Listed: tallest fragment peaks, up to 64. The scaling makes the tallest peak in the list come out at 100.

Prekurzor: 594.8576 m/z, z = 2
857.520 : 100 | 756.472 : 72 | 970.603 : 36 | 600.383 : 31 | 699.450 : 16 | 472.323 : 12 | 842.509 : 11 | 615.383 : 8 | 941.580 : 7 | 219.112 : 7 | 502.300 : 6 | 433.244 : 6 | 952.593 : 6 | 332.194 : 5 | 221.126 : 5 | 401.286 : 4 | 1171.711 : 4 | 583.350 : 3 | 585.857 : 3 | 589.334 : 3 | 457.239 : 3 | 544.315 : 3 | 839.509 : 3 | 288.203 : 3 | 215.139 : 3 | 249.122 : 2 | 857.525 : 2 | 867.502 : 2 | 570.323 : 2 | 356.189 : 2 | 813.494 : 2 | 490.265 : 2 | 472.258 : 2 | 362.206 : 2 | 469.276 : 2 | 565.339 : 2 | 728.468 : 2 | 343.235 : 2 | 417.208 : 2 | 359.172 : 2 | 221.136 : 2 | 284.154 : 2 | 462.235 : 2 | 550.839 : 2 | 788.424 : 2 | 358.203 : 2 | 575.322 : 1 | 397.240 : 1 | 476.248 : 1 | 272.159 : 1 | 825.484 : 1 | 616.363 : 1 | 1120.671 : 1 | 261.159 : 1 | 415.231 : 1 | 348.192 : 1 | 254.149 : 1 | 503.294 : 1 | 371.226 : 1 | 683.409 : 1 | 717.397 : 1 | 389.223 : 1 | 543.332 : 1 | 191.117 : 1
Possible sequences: {"AFITGVQALLR": 0.99}
PTMs: none
Elemental formula: C55H93N15O14
Error: -1.7 ppm
Intensity explained: 78%
Cleavages seen: 8 of 10
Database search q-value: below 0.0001
Protein match: 2-oxoacid ferredoxin oxidoreductase Vor (vor, A0A0H3CCR2)
Taxon: Caulobacter vibrioides
Precursor neutral mass: 1187.701 Da
Order not fixed by the main ion series: A1-F2, L10-R11
Matched peaks:
- 288.20: y2+
- 401.29: y3+
- 472.32: y4+
- 600.38: y5+
- 699.45: y6+
- 756.47: y7+
- 857.52: y8+
- 970.60: y9+
- 219.11: b2+
- 332.19: b3+
- 433.24: b4+
- 490.27: b5+
- 589.33: b6+
- 717.40: b7+
- 788.42: b8+
- 583.35: y5-NH3+
- 839.51: y8-H2O+
- 952.59: y9-H2O+
- 415.23: b4-H2O+
- 472.26: b5-H2O+
- 191.12: a2+
- 585.86: parent-H2O++
- 215.14: int(IT)
- 254.15: int(ITG-H2O)
- 261.16: int(FI)
- 272.16: int(ITG)
- 362.21: int(FIT)
- 371.23: int(ITGV)

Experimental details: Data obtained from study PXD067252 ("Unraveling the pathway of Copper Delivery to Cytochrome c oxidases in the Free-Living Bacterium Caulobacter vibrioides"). Material from Caulobacter vibrioides NA1000 was analysed. Experimental condition: strain: NA1000; material: whole cells. The peptides result from digestion with trypsin. Data were collected on timsTOF Pro.